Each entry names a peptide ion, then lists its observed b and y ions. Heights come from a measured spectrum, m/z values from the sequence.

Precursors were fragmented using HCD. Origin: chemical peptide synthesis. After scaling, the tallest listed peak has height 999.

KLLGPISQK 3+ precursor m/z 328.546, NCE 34
147.113 444 y1
242.186 70 b2
275.171 96 y2
286.674 48 y5 2+
355.234 11 b7 2+
355.270 53 b3
362.203 765 y3
412.292 999 b4
475.287 202 y4
509.345 104 b5
572.340 15 y5

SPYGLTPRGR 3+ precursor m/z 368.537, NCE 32
175.119 60 y1
185.092 73 b2
232.140 21 y2
243.151 52 y4 2+
293.675 34 y5 2+
348.155 4 b3
350.217 38 y6 2+
378.727 617 y7 2+
405.177 3 b4
460.259 999 y8 2+
465.246 19 b9 2+
485.294 66 y4
508.785 68 y9 2+
586.342 23 y5
699.426 8 y6
756.448 26 y7
919.511 6 y8

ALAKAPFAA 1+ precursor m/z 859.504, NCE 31
185.128 169 b2
256.166 124 b3
384.261 277 b4
405.213 306 y4
455.298 999 b5
476.250 151 y5
604.345 141 y6
699.419 56 b7
770.456 113 b8

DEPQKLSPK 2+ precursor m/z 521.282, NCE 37
147.113 82 y1
244.166 266 y2
245.077 184 b2
331.198 178 y3
399.248 999 y7 2+
444.282 102 y4
463.769 17 y8 2+
572.377 231 y5
700.435 165 y6
711.367 39 b6
797.488 510 y7

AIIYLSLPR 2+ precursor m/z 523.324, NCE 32
175.119 26 y1
185.128 490 b2
272.172 110 y2
293.190 11 y5 2+
298.213 218 b3
374.721 6 y6 2+
385.256 83 y3
431.263 15 y7 2+
461.276 58 b4
472.288 497 y4
574.360 7 b5
585.372 689 y5
748.435 999 y6
861.519 623 y7
871.529 5 b8
974.603 5 y8

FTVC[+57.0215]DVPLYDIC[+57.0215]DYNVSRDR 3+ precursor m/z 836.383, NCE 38
175.119 621 y1
249.123 377 b2
290.146 103 y2
348.192 29 b3
455.230 298 y7 2+
512.744 22 y8 2+
533.279 30 y4
592.759 50 y9 2+
623.249 33 b5
632.347 20 y5
649.301 696 y10 2+
706.815 81 y11 2+
746.390 34 y6
788.346 158 y12 2+
844.888 106 y13 2+
893.415 999 y14 2+
909.454 230 y7
942.949 315 y15 2+
1000.463 96 y16 2+
1080.478 145 y17 2+
1130.012 56 y18 2+
1184.511 41 y9
1297.595 42 y10